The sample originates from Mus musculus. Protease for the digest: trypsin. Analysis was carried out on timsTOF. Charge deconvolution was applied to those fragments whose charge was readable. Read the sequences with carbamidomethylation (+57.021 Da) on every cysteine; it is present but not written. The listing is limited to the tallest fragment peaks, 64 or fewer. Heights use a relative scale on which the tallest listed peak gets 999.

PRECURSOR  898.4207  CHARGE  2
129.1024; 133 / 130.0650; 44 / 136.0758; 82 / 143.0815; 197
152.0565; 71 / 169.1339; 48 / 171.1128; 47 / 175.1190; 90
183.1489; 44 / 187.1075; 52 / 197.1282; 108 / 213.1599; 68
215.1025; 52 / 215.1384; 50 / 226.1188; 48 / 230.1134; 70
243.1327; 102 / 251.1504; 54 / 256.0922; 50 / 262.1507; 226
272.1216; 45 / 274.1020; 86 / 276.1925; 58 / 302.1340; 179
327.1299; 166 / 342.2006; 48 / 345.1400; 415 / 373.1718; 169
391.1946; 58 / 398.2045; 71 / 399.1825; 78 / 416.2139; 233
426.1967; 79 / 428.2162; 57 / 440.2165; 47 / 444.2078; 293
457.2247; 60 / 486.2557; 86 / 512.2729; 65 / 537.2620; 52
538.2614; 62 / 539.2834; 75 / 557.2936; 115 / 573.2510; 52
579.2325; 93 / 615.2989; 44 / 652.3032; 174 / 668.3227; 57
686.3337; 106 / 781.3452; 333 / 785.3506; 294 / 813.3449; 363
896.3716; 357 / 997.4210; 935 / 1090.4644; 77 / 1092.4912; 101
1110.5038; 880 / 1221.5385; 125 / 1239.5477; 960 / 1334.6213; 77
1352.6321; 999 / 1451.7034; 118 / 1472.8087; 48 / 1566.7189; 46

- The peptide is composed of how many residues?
  Residue count: 16.

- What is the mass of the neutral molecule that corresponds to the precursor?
  1794.827 Da, found by subtracting 1.00728 from the m/z and multiplying the difference by 2.

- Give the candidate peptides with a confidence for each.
  AASDVLELTDENFESR [near certain, 99%]

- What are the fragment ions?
  b(2) 143.08; y(1) 175.12; int. DV-CO 187.11; int. LT-H2O 197.13; int. VL 213.16; int. DV 215.10; int. LT 215.14; b(3) 230.11; int. LE 243.13; int. ASD-H2O 256.09; y(2) 262.15; int. ASD 274.10; int. SDV 302.13; b(4)-H2O 327.13; int. VLE 342.20; b(4) 345.14; int. ASDV 373.17; y(3) 391.19; a(5) 416.21; b(5)-H2O 426.20; b(5) 444.21; y(4) 538.26; b(6)-H2O 539.28; b(6) 557.29; y(5) 652.30; b(7)-H2O 668.32; b(7) 686.33; y(6) 781.35; y(7) 896.37; y(8) 997.42; y(9)-H2O 1092.49; y(9) 1110.50; y(10)-H2O 1221.54; y(10) 1239.55; y(11)-H2O 1334.62; y(11) 1352.63; y(12) 1451.70; y(13) 1566.72

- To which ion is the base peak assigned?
  The peak at m/z 1352.6321 belongs to y(11), i.e. the last 11 residues (LELTDENFESR), charge 1+.

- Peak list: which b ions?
  b2, b3, b4, b5, b6 and b7.

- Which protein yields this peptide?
  Protein disulfide-isomerase A3 (Pdia3, P27773), residues 23 to 38.

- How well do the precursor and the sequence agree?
  Taking 898.4209 as the calculated m/z, the error equals -0.2 ppm.